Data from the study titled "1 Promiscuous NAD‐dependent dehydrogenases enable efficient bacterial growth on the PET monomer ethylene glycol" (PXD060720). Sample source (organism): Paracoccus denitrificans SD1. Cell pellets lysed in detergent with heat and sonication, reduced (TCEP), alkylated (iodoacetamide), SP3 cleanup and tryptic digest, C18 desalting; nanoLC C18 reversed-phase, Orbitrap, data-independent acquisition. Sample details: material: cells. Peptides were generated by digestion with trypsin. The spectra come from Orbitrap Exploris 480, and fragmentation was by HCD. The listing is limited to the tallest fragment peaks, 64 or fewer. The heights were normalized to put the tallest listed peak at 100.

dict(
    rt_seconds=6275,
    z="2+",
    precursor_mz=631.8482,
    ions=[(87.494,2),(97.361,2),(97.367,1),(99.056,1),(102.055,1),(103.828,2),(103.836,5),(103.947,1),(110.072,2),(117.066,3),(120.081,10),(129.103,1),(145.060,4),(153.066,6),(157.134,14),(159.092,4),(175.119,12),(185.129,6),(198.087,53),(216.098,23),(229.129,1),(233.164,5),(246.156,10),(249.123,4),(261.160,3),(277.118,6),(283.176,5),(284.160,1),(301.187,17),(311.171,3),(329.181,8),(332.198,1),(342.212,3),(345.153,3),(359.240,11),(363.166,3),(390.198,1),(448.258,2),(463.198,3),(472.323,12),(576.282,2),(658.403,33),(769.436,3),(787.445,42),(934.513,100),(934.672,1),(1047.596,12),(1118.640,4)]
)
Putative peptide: GSAIFEWLLAR
Est. probability: 0.99
PTMs: none
Elemental formula: C60H91N15O15
Bonds covered: 9 of 10
From protein: Uracil-DNA glycosylase-like domain-containing protein (Pden_2582, A1B575)
Residues: 100-110
Species: Paracoccus denitrificans
Observed mass: 1261.682 Da
Annotated peaks: [(102.055, "E immonium"), (117.066, "a2+"), (120.081, "F immonium"), (145.060, "b2+"), (157.134, "internal-AI-CO"), (159.092, "W immonium"), (175.119, "y1+"), (185.129, "internal-AI"), (198.087, "b3-H2O+"), (216.098, "b3+"), (229.129, "y2-NH3+"), (233.164, "internal-IF-CO"), (246.156, "y2+"), (249.123, "internal-FE-CO"), (261.160, "internal-IF"), (277.118, "internal-FE"), (301.187, "a4+"), (311.171, "b4-H2O+"), (329.181, "b4+"), (332.198, "internal-AIF"), (342.212, "y3-NH3+"), (359.240, "y3+"), (463.198, "internal-FEW"), (472.323, "y4+"), (576.282, "internal-IFEW"), (658.403, "y5+"), (769.436, "y6-H2O+"), (787.445, "y6+"), (934.513, "y7+"), (1047.596, "y8+"), (1118.640, "y9+")]